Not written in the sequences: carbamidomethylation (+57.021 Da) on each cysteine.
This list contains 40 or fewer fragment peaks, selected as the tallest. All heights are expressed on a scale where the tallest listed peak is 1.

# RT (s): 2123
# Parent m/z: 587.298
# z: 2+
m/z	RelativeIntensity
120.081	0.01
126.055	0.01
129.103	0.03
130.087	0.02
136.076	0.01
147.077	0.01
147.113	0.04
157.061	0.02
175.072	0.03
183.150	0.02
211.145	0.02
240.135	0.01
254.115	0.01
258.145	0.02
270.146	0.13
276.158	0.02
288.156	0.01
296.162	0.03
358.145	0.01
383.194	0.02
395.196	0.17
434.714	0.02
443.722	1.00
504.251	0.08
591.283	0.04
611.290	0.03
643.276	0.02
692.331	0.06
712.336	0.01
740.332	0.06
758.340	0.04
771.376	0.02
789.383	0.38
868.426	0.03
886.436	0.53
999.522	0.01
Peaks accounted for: 129.10 (y1-H2O); 130.09 (y1-NH3); 147.08 (a2); 147.11 (y1); 157.06 (b2-H2O); 175.07 (b2); 183.15 (int LP-CO); 211.15 (int LP); 258.15 (y2-H2O); 270.15 (b3-H2O); 276.16 (y2); 288.16 (b3); 296.16 (int PPT); 358.15 (int PME); 383.19 (int PPTS); 395.20 (y7++); 434.71 (y8-H2O++); 443.72 (y8++); 504.25 (y4); 591.28 (y5); 611.29 (int PPTSPM); 643.28 (int PTSPME); 692.33 (y6); 771.38 (y7-H2O); 789.38 (y7); 868.43 (y8-H2O); 886.44 (y8); 999.52 (y9)
Peptide call: SSLPPTSPMEK (prob. 99%)
Mods: none
Formula: C50H84N12O18S
Matched intensity: 94%
Taxon: Homo sapiens
Residues the ladder does not order: P8-M9

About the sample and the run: The sample was prepared from Homo sapiens. The digest was prepared with trypsin. Fragmented using HCD.